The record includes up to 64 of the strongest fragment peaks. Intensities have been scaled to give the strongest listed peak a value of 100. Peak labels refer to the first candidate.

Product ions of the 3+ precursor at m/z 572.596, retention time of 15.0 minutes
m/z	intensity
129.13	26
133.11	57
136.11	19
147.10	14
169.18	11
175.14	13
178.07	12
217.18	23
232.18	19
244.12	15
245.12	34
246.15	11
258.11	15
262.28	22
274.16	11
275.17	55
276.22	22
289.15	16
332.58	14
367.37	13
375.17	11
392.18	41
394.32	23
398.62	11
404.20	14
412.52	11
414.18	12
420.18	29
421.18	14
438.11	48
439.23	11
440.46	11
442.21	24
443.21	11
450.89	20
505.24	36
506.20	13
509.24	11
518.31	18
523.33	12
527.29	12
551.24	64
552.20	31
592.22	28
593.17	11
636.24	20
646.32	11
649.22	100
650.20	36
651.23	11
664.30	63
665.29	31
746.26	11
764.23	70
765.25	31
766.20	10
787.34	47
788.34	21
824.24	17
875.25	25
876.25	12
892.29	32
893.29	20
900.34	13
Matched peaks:
- 175.14: y1
- 232.18: y2
- 392.18: y3
- 505.24: y4
- 592.22: y5
- 649.22: y6
- 764.23: y7
- 892.29: y8
- 275.17: b2
- 438.11: b3
- 551.24: b4
- 664.30: b5
- 332.58: b5++
- 824.24: b6
- 646.32: b5-H2O
- 136.11: imm Y
- 439.23: b3 iso1
- 506.20: y4 iso1
- 552.20: b4 iso1
- 593.17: y5 iso1
- 650.20: y6 iso1
- 665.29: b5 iso1
- 765.25: y7 iso1
- 893.29: y8 iso1
Top hit: HHYLLC(cam)QDGSLC(cam)GR (confident, 99%)
Theoretical neutral mass: 1714.7668 Da
Intensity explained: 53%
Taxon: Drosophila melanogaster
Neutral mass: 1714.766 Da
Order taken from the database: none

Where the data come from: The study covers Drosophila melanogaster and Homo sapiens. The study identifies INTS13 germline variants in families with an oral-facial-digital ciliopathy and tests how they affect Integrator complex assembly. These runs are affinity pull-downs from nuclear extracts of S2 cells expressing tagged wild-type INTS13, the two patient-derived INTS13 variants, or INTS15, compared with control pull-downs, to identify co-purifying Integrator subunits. Conditions of this sample: strain: S2. The protease here was trypsin. Measured on Orbitrap Fusion. MS2 resolution: low (0.5 m/z tolerance).